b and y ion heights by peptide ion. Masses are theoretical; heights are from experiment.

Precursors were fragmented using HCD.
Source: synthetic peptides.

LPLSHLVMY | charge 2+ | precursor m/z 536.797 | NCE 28
182.081 57 y1
211.144 11 b2
274.663 2 b5(2+)
313.122 86 y2
331.205 12 b6(2+)
380.739 35 b7(2+)
411.260 1 b4
412.190 2 y3
431.728 1 y7(2+)
446.260 11 b8(2+)
480.255 60 y8(2+)
525.274 1 y4
548.319 24 b5
661.403 36 b6
749.365 5 y6
760.472 100 b7
862.449 14 y7
891.512 33 b8
959.502 25 y8

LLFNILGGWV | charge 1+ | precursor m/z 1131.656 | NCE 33
227.175 69 b2
374.244 86 b3
488.287 100 b4
601.371 58 b5
1014.577 56 b9

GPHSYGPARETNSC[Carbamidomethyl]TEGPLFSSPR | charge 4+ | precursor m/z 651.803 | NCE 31
155.081 11 b2
175.119 5 y1
272.172 6 y2
292.140 9 b3
297.156 4 y5(2+)
359.204 16 y3
379.172 4 b4
402.224 30 y7(2+)
423.199 4 b12(3+)
430.735 12 y8(2+)
446.236 64 y4
452.209 7 b13(3+)
542.236 5 b5
577.273 5 b11(2+)
582.250 1 b16(3+)
593.304 100 y5
599.257 3 b6
601.257 5 b17(3+)
625.795 2 y11(2+)
633.608 1 b18(3+)
634.294 28 b12(2+)
669.311 7 y12(2+)
677.810 21 b13(2+)
706.388 25 y6
749.336 7 b21(3+)
757.826 18 b14(2+)
803.441 38 y7
808.350 14 b15(2+)
860.462 40 y8
872.871 16 b16(2+)
901.382 54 b17(2+)
949.908 2 b18(2+)
989.505 11 y9
1006.450 8 b19(2+)
1090.553 3 y10